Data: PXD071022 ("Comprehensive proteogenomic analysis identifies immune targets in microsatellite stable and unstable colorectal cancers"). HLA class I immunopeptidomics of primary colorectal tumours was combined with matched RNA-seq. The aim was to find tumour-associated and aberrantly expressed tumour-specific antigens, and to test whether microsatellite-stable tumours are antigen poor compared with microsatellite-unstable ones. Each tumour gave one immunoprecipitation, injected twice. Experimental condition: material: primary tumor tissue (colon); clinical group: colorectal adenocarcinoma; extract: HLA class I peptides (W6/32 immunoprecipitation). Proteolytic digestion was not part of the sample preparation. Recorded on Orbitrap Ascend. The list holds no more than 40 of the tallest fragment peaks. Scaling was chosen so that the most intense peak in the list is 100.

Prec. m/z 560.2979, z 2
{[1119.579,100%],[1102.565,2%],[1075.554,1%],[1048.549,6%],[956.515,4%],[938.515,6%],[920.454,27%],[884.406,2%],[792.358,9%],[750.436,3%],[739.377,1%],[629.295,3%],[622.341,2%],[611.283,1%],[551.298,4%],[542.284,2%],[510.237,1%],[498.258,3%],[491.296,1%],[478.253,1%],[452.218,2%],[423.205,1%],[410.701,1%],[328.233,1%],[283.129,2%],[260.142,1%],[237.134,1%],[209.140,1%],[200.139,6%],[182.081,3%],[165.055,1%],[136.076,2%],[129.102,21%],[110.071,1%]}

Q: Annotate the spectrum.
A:
* 136.08 = imm Y
* 182.08 = y1
* 200.14 = b2
* 283.13 = y2
* 328.23 = b3
* 423.21 = int KYM
* 452.22 = y7-NH3^2
* 491.30 = b4
* 498.26 = y4
* 510.24 = int YMKS
* 551.30 = parent-H2O^2
* 611.28 = y5-H2O
* 622.34 = b5
* 629.30 = y5
* 750.44 = b6
* 792.36 = y6
* 920.45 = y7
* 938.52 = b8
* 1048.55 = y8
* 1119.58 = parent

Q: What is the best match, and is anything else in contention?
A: AKKYMKSTY, firm, 99%